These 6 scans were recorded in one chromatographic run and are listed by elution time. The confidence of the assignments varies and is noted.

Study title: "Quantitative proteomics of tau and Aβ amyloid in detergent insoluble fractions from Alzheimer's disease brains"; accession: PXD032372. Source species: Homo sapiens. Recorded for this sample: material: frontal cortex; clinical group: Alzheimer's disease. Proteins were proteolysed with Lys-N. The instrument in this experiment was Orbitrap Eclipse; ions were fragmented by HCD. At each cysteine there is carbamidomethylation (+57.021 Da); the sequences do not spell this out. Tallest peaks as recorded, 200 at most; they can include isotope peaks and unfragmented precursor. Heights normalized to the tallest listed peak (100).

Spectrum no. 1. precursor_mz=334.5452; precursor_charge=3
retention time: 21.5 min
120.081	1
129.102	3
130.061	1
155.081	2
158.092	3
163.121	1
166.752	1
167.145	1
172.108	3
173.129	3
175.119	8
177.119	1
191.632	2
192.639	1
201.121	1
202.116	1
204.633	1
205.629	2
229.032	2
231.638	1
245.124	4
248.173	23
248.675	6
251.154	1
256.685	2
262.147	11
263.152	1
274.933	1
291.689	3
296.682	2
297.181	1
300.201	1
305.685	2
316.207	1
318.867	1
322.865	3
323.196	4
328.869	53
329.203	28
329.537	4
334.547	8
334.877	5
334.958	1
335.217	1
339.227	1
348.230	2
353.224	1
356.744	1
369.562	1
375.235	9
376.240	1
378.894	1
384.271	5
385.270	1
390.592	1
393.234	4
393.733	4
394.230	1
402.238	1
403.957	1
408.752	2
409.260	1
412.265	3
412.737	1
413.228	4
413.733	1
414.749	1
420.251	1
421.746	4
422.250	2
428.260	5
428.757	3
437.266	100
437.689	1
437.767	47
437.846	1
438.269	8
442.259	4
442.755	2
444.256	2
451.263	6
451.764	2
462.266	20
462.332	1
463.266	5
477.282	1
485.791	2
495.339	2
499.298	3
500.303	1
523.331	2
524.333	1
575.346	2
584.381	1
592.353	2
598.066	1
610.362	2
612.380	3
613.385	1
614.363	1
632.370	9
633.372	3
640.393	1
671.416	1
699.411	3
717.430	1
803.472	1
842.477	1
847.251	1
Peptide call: KRVDLKRS
Estimated confidence: very likely
Other contenders: none found
Calculated monoisotopic mass: 1000.6142 Da
Labelled peaks:
* 262.147 = y(2)
* 717.430 = y(6)
* 437.266 = y(7)^2+
* 384.271 = b(3)
* 192.639 = b(3)^2+
* 499.298 = b(4)
* 612.380 = b(5)
* 245.124 = y(2)-NH3
* 699.411 = y(6)-H2O
* 428.260 = y(7)-H2O^2+
* 328.869 = p-NH3^3+
* 334.547 = p^3+
* 263.152 = y(2) iso1
* 329.203 = p-NH3^3+ iso1
* 329.537 = p-NH3^3+ iso2
* 334.877 = p^3+ iso1
* 437.767 = y(7)^2+ iso1
* 438.269 = y(7)^2+ iso2
* 500.303 = b(4) iso1
* 613.385 = b(5) iso1

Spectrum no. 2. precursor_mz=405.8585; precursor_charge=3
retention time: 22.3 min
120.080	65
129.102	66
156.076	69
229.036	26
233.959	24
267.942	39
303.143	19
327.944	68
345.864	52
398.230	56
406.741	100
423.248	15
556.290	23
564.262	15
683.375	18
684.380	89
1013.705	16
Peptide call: KKM[+15.9949]M[+15.9949]TGGFFH
Estimated confidence: very likely
Other contenders: none found
Calculated monoisotopic mass: 1214.5576 Da
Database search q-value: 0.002
Taxon: Homo sapiens
Labelled peaks:
* 156.076 = y(1)
* 303.143 = y(2)
* 564.262 = y(5)
* 129.102 = b(2)^2+
* 120.080 = imm. F

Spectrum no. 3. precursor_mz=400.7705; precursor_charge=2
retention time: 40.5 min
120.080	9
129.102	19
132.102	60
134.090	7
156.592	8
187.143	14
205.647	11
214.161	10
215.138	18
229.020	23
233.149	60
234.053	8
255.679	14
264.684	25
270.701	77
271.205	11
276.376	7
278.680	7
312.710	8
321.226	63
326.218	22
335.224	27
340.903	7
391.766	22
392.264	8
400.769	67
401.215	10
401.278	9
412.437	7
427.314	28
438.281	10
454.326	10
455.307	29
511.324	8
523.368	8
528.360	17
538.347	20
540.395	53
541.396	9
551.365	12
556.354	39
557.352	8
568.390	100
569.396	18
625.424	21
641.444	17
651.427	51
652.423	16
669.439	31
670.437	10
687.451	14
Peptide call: KRGILTL
Estimated confidence: toss-up
Other contenders: KRVALTI (long shot)
Labelled peaks under the best match:
* 132.102 = y(1)
* 233.149 = y(2)
* 455.307 = b(4)
* 568.390 = b(5)
* 669.439 = b(6)
* 335.224 = b(6)^2+
* 215.138 = y(2)-H2O
* 438.281 = b(4)-NH3
* 551.365 = b(5)-NH3
* 651.427 = b(6)-H2O
* 326.218 = b(6)-H2O^2+
* 427.314 = a(4)
* 540.395 = a(5)
* 641.444 = a(6)
* 391.766 = p-H2O^2+
* 400.769 = p^2+
* 392.264 = p-H2O^2+ iso1
* 541.396 = a(5) iso1
* 569.396 = b(5) iso1
* 670.437 = b(6) iso1

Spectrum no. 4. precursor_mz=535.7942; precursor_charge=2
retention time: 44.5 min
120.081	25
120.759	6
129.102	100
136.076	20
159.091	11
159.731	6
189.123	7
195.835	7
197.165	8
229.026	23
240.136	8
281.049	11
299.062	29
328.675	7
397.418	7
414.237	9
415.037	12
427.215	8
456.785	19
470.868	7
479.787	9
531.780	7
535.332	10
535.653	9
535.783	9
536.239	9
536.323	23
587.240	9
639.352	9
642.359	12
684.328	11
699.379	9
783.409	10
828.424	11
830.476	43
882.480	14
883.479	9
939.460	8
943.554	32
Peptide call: KSQDPGAVVLG
Estimated confidence: likely
Other contenders: none found
Labelled peaks:
* 189.123 = y(2)
* 684.328 = b(7)
* 783.409 = b(8)
* 882.480 = b(9)
* 883.479 = b(9) iso1

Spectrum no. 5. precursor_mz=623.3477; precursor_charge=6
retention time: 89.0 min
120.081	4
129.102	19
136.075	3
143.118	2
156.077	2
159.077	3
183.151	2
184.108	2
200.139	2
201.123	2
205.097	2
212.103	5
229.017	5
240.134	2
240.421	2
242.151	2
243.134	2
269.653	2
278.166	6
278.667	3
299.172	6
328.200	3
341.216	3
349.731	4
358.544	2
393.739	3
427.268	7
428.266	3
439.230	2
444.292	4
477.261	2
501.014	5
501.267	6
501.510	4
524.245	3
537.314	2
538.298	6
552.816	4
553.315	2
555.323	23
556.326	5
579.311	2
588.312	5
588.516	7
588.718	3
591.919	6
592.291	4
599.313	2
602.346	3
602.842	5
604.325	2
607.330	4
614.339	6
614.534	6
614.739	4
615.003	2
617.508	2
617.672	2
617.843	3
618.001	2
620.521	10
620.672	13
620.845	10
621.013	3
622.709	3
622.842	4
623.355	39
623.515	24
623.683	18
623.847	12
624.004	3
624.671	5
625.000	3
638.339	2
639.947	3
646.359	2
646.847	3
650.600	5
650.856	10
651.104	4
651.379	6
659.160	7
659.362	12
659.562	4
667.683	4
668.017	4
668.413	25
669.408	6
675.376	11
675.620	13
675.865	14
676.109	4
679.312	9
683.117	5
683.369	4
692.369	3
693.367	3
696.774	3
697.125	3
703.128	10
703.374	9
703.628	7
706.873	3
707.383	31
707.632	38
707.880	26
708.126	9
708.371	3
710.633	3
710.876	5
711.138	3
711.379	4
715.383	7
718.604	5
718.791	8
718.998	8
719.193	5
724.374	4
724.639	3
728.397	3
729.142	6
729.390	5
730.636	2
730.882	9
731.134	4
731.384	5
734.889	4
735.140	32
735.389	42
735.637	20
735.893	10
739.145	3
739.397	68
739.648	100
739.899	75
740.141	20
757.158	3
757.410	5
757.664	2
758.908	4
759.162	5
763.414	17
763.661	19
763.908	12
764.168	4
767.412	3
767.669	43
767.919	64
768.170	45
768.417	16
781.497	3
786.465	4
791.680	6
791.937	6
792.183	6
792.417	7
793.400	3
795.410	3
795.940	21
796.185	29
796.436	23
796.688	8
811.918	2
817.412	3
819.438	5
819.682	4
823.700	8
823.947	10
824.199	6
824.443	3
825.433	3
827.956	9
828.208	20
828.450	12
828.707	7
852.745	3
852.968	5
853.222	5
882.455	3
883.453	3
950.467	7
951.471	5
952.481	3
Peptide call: KQAVQILQQVTVRLEERIRQASSQPRREYQP
Estimated confidence: toss-up
Other contenders: none found
Labelled peaks:
* 667.683 = y(16)^3+
* 328.200 = b(3)
* 427.268 = b(4)
* 555.323 = b(5)
* 278.166 = b(5)^2+
* 668.413 = b(6)
* 781.497 = b(7)
* 793.400 = y(13)-NH3^2+
* 240.134 = b(2)-NH3
* 120.081 = b(2)-H2O^2+
* 537.314 = b(5)-H2O
* 538.298 = b(5)-NH3
* 269.653 = b(5)-NH3^2+
* 651.379 = b(6)-NH3
* 620.521 = p-NH3^6+
* 136.075 = imm. Y
* 278.667 = b(5)^2+ iso1
* 556.326 = b(5) iso1
* 668.017 = y(16)^3+ iso1

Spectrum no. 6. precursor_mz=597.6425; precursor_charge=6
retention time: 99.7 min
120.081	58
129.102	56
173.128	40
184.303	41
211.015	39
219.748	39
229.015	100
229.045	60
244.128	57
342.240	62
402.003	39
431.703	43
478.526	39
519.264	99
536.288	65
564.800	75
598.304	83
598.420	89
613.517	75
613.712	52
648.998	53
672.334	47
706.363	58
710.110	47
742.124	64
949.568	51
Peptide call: no confident match